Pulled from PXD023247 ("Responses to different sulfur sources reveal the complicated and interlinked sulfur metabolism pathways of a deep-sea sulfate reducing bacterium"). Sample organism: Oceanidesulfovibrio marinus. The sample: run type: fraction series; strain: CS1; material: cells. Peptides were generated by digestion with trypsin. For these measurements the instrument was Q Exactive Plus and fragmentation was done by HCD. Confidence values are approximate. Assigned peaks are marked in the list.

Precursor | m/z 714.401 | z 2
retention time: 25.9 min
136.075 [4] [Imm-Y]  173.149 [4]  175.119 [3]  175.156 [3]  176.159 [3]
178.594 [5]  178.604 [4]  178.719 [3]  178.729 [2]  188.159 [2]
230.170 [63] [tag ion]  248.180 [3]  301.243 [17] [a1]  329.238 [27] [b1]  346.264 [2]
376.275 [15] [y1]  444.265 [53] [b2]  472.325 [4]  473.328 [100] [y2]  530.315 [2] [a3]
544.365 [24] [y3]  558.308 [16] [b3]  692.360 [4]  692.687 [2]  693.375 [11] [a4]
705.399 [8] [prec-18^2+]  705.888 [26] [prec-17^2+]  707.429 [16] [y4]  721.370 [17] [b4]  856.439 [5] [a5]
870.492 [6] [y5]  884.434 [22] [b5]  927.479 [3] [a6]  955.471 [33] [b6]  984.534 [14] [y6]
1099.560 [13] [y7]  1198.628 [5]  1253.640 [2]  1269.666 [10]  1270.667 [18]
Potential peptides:
- (+229.16)-VDNYYAPK(+229.16) [99%]
Modifications: a TMT 6/10/11-plex tag on the N-terminus and a TMT 6/10/11-plex tag on K8
Calculated monoisotopic mass: 1426.7862 Da
Matched intensity: 86%